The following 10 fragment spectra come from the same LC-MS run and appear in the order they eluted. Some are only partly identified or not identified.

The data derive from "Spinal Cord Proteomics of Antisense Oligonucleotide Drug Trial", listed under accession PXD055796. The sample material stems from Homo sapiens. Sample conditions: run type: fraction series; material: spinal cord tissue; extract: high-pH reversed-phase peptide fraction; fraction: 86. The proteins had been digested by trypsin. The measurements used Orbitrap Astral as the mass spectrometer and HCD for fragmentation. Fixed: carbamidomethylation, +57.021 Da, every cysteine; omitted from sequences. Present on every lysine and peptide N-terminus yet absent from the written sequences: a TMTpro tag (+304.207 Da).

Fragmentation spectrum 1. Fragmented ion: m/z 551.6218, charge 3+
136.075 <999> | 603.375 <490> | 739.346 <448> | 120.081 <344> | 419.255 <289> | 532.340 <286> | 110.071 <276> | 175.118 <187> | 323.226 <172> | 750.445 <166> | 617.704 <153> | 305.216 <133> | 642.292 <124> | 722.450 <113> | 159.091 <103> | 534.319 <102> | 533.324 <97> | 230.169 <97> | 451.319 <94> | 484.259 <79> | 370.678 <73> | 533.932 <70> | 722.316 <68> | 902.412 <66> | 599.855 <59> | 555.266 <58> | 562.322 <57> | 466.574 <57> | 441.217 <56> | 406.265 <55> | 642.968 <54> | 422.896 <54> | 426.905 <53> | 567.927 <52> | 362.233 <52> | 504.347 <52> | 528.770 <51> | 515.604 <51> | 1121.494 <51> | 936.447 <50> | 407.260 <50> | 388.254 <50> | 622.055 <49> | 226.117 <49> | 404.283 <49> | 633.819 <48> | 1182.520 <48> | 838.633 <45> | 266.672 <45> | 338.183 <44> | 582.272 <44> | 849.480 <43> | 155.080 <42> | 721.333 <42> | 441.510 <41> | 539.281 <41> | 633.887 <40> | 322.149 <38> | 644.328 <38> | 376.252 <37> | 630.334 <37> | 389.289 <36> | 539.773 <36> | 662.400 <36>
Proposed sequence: NIAFYPSNHER at M+1
Match confidence: secure
Next best: n/a
Mods: only the fixed ones | Chemical formula: C68[13C]7H111N19[15N]2O21 | Theoretical neutral mass: 1650.8439 Da | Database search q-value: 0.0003
Labelled peaks:
mz,ion
175.118,y_1
441.217,y_3
555.266,y_4
642.292,y_5
739.346,y_6
902.412,y_7
419.255,b_1
532.340,b_2
603.375,b_3
750.445,b_4
721.333,y_6-H2O
722.316,y_6-NH3
504.347,a_2
722.450,a_4
110.071,immonium H
120.081,immonium F
136.075,immonium Y
305.216,whole tag

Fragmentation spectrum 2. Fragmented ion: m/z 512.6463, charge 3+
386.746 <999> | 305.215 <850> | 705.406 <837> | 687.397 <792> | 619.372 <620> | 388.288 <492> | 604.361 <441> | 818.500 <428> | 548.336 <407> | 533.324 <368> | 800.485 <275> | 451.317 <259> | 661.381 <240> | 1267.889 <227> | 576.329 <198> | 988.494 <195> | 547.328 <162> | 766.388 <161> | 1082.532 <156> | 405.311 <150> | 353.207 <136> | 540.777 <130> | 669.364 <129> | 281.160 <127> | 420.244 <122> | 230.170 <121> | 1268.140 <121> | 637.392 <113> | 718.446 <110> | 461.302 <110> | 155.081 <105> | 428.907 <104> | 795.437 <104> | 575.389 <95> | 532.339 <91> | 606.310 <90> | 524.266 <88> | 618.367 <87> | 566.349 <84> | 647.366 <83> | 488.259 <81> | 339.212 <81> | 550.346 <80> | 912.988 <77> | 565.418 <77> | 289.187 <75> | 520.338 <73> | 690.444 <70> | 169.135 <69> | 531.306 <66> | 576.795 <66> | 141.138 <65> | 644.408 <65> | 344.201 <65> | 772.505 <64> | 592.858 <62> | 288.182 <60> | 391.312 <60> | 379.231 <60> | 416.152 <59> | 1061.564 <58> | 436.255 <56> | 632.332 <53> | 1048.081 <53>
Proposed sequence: unidentified

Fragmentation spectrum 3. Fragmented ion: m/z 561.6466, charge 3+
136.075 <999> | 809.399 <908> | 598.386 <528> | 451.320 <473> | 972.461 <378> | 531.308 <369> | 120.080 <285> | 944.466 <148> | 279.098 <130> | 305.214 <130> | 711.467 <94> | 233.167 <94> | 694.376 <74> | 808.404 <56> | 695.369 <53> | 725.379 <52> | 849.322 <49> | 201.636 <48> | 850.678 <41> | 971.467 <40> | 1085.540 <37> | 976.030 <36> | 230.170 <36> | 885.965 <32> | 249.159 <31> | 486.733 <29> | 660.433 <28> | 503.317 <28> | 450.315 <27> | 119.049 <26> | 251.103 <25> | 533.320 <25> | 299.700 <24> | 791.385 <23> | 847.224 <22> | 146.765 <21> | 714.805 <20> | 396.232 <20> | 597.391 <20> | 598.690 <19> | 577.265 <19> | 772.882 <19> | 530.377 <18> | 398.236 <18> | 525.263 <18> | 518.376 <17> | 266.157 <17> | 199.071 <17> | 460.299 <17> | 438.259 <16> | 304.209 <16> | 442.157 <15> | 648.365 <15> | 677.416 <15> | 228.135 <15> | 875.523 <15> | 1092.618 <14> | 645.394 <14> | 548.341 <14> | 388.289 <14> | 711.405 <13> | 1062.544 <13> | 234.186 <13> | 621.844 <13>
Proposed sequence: PEYDYLFK
Match confidence: secure
Next best: n/a
Mods: only the fixed ones | Chemical formula: C69[13C]14H121N11[15N]4O21 | Theoretical neutral mass: 1681.9213 Da | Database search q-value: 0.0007
Labelled peaks:
mz,ion
451.320,y_1
598.386,y_2
299.700,y_2(2+)
711.467,y_3
531.308,b_2
694.376,b_3
809.399,b_4
972.461,b_5
1085.540,b_6
791.385,b_4-H2O
503.317,a_2
944.466,a_5
251.103,internal YD-CO
279.098,internal YD
442.157,internal YDY
120.080,immonium F
136.075,immonium Y
305.214,whole tag

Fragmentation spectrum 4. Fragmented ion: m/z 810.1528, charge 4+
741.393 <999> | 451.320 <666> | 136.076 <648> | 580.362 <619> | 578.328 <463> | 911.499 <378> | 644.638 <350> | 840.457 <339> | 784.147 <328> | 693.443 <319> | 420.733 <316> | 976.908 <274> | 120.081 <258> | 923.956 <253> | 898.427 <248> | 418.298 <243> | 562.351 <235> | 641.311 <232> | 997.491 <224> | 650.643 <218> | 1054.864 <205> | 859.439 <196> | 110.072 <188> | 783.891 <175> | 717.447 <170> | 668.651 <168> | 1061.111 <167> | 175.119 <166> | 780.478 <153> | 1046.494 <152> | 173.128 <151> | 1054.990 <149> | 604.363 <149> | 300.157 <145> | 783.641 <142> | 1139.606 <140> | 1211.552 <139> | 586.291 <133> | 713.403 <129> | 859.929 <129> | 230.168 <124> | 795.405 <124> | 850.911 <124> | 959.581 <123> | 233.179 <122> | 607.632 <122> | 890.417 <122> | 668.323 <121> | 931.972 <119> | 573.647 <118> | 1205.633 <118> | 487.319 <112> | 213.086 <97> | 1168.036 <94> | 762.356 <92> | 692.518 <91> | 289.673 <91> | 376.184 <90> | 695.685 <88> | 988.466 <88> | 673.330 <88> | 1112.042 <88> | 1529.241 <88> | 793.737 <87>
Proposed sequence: ADLLLEPCSHYRFLTN[Deamidated]GPSSSPGQER at M+1
Match confidence: uncertain
Next best: n/a
Labelled peaks:
mz,ion
175.119,y_1
586.291,y_5
673.330,y_6
604.363,b_3
717.447,b_4
959.581,b_6
890.417,y_16-NH3(2+)
110.072,immonium H
120.081,immonium F
136.076,immonium Y

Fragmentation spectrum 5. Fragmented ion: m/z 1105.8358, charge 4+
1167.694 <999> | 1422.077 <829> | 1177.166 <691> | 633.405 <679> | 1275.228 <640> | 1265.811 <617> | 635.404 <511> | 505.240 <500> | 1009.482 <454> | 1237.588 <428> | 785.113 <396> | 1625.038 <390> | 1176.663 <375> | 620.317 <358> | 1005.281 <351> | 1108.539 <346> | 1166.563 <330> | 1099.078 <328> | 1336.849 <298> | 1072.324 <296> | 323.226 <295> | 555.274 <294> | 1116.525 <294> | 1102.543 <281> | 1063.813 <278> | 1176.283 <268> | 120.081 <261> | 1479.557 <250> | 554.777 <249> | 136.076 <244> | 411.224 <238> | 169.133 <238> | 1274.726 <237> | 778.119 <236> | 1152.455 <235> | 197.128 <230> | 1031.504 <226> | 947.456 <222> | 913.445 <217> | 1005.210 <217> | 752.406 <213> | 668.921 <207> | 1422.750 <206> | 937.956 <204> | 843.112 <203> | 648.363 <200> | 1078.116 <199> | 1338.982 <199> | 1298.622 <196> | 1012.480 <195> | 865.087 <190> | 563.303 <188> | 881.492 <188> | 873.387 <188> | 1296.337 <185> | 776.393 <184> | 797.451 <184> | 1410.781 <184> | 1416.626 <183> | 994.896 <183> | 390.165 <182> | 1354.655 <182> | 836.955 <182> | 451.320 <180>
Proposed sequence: EEGPYEVEVTYDGVPVPGSPFPLEAVAPTKPSK + a sodium ion in place of a proton (+21.982 Da) (site open)
Match confidence: uncertain
Next best: n/a
Labelled peaks:
mz,ion
451.320,y_1
635.404,y_3
1265.811,y_6
633.405,y_6(2+)
1336.849,y_7
668.921,y_7(2+)
1177.166,y_17(2+)
785.113,y_17(3+)
1275.228,y_19(2+)
1410.781,y_22(2+)
563.303,b_2
620.317,b_3
1009.482,b_6
1108.539,b_7
1237.588,b_8
390.165,internal PYE
120.081,immonium F
136.076,immonium Y

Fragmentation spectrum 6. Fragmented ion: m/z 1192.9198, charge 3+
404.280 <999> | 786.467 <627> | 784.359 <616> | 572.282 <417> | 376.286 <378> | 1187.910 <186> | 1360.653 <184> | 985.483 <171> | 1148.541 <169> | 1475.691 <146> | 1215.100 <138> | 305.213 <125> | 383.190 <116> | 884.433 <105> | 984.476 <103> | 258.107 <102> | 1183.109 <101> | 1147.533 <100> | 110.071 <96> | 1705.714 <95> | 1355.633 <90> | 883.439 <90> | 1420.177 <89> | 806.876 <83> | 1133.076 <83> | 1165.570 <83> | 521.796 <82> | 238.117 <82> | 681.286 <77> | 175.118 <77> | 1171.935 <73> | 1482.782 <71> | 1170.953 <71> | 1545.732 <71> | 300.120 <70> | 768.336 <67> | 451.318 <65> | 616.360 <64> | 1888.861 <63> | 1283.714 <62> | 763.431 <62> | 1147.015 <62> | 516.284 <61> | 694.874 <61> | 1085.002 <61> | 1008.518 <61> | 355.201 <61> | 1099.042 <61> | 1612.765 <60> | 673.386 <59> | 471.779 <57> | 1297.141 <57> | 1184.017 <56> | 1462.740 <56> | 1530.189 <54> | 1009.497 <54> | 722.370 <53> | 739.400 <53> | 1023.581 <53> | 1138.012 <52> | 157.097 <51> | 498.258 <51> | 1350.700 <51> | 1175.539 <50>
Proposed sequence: VPDGLPSALEQLYM[Oxidation]EHN[Deamidated]NVYTVPDSYFR at M+1
Match confidence: probable
Next best: n/a
Mods: oxidation on M14 and deamidation on N17 | Chemical formula: C155[13C]7H240N36[15N]2O51S | Theoretical neutral mass: 3574.7251 Da
Labelled peaks:
mz,ion
175.118,y_1
572.282,y_4
784.359,y_6
883.439,y_7
984.476,y_8
1147.533,y_9
1360.653,y_11
1475.691,y_12
1612.765,y_13
806.876,y_13(2+)
1147.015,y_18(2+)
404.280,b_1
616.360,b_3
673.386,b_4
786.467,b_5
1283.714,b_10
1165.570,b_18(2+)
1215.100,b_19(2+)
1138.012,y_18-H2O(2+)
1023.581,b_8-H2O
376.286,a_1
258.107,internal EQ
300.120,internal PDS
383.190,internal PDGL
498.258,internal PSALE
110.071,immonium H
305.213,whole tag
985.483,y_8 M+1
1148.541,y_9 M+1

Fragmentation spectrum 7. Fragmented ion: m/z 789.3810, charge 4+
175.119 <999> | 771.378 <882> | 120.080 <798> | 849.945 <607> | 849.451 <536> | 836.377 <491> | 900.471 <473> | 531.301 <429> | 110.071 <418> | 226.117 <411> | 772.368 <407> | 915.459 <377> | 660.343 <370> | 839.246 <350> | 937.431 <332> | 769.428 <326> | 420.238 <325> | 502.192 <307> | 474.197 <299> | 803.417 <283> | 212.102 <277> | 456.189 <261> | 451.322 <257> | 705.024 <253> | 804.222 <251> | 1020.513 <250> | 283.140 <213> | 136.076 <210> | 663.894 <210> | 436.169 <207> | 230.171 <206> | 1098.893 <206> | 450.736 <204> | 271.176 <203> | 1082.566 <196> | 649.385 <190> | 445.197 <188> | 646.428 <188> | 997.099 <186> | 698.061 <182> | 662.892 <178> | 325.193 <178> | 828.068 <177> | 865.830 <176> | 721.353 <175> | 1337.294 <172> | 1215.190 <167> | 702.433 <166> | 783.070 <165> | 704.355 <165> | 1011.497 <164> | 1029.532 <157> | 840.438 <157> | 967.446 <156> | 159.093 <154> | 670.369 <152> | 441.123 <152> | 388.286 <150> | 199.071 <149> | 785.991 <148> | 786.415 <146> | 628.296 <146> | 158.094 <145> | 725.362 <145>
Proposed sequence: DWDDTPFPQGIELFCQPGGWQLSR at M+1
Match confidence: probable
Next best: n/a
Mods: only the fixed ones | Chemical formula: C137[13C]7H206N34[15N]2O42S | Theoretical neutral mass: 3152.4987 Da | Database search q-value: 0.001
Labelled peaks:
mz,ion
175.119,y_1
803.417,y_7
900.471,y_8
450.736,y_8(2+)
420.238,b_1
721.353,b_3
836.377,b_4
937.431,b_5
158.094,y_1-NH3
1011.497,y_9-NH3
212.102,internal PGG
283.140,internal PQG
436.169,internal FCQ
120.080,immonium F
159.093,immonium W

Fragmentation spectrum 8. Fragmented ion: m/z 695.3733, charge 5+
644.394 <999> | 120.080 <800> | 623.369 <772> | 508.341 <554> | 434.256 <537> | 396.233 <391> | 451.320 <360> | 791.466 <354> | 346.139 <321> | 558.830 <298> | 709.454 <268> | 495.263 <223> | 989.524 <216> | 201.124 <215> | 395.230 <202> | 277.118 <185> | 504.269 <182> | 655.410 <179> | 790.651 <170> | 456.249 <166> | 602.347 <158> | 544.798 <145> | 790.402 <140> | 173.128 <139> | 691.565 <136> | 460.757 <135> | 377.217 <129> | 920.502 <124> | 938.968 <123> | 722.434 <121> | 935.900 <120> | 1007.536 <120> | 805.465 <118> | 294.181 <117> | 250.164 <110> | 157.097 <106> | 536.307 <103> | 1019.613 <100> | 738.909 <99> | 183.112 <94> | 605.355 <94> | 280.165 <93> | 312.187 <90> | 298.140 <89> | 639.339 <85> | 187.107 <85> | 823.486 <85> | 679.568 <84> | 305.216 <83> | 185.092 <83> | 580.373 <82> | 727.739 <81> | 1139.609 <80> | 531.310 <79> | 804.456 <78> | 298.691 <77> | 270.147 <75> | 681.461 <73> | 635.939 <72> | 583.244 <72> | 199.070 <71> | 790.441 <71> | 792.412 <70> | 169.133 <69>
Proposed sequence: EPLFESVTSLDSFGNLEVSPPVTVN[Deamidated]GK at M+1
Match confidence: probable
Next best: n/a
Mods: deamidation on N25 | Chemical formula: C144[13C]14H249N31[15N]4O51 | Theoretical neutral mass: 3470.8318 Da
Labelled peaks:
mz,ion
451.320,y_1
508.341,y_2
623.369,y_3
312.187,y_3(2+)
722.434,y_4
823.486,y_5
1019.613,y_7
558.830,y_8(2+)
602.347,y_9(2+)
434.256,b_1
531.310,b_2
644.394,b_3
791.466,b_4
920.502,b_5
1007.536,b_6
605.355,y_3-H2O
805.465,y_5-H2O
989.524,b_6-H2O
691.565,precursor-H2O(5+)
157.097,internal SP-CO
173.128,internal VT-CO
183.112,internal VT-H2O
185.092,internal SP
187.107,internal SV
201.124,internal VT
277.118,internal FE
294.181,internal PPV
395.230,internal PPVT
456.249,internal NLEV
120.080,immonium F
305.216,whole tag

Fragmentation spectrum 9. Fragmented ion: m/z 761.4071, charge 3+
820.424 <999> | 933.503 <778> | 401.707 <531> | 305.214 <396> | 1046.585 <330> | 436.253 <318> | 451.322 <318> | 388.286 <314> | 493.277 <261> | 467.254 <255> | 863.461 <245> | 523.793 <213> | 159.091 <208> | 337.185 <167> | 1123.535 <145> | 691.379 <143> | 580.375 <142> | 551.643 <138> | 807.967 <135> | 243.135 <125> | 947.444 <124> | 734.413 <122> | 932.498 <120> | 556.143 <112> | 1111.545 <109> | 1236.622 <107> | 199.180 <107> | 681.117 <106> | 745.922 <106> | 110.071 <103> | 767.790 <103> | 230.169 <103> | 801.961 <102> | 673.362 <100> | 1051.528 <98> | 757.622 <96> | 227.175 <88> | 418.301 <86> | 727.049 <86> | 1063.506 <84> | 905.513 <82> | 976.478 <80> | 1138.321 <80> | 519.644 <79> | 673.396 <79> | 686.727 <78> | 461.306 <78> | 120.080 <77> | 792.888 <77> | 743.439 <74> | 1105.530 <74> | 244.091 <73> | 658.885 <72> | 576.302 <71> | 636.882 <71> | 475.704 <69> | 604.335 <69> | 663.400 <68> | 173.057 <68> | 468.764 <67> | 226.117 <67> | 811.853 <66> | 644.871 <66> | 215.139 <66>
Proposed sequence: MGPTELLIEMED[Dehydrated]WK
Match confidence: probable
Next best: n/a
Mods: dehydration on D12 | Chemical formula: C91[13C]14H166N18[15N]4O29S2 | Theoretical neutral mass: 2281.1984 Da | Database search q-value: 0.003
Labelled peaks:
mz,ion
451.322,y_1
734.413,y_3
863.461,y_4
1123.535,y_6
1236.622,y_7
436.253,b_1
493.277,b_2
691.379,b_4
820.424,b_5
933.503,b_6
1046.585,b_7
976.478,y_5-H2O
1105.530,y_6-H2O
673.362,b_4-H2O
905.513,a_6
199.180,internal LL-CO
215.139,internal EL-CO
227.175,internal LL
243.135,internal EL
159.091,immonium W
305.214,whole tag

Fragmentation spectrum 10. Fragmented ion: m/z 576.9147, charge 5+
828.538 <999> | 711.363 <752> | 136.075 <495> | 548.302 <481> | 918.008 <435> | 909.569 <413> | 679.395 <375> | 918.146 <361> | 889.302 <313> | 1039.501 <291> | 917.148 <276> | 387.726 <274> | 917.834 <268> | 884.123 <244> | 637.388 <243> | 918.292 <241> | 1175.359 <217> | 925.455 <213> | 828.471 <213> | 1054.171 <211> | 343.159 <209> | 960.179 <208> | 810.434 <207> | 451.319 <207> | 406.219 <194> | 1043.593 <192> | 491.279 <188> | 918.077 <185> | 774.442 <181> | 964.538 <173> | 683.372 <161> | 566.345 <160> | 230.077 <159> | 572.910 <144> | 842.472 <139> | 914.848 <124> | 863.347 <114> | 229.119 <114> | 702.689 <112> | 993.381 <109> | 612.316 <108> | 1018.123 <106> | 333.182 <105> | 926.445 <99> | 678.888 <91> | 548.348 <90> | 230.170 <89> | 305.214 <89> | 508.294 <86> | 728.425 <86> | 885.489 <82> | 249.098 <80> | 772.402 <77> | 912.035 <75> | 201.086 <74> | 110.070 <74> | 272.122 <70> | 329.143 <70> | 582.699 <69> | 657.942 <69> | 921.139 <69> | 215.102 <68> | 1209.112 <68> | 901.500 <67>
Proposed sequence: ADGYVDNLAEAVDLLLQHADK at M+2
Match confidence: secure
Next best: n/a
Mods: only the fixed ones | Chemical formula: C115[13C]14H206N28[15N]4O41 | Theoretical neutral mass: 2877.5369 Da | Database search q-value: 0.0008
Labelled peaks:
mz,ion
451.319,y_1
566.345,y_2
637.388,y_3
774.442,y_4
387.726,y_4(2+)
508.294,y_6(2+)
678.888,y_9(2+)
728.425,y_10(2+)
828.471,y_12(2+)
491.279,b_2
548.302,b_3
711.363,b_4
810.434,b_5
925.455,b_6
1039.501,b_7
885.489,y_5-NH3
683.372,a_4
572.910,precursor-H2O(5+)
272.122,internal AEA
329.143,internal VDN
343.159,internal DNL
110.070,immonium H
136.075,immonium Y
305.214,whole tag
679.395,y_9(2+) M+1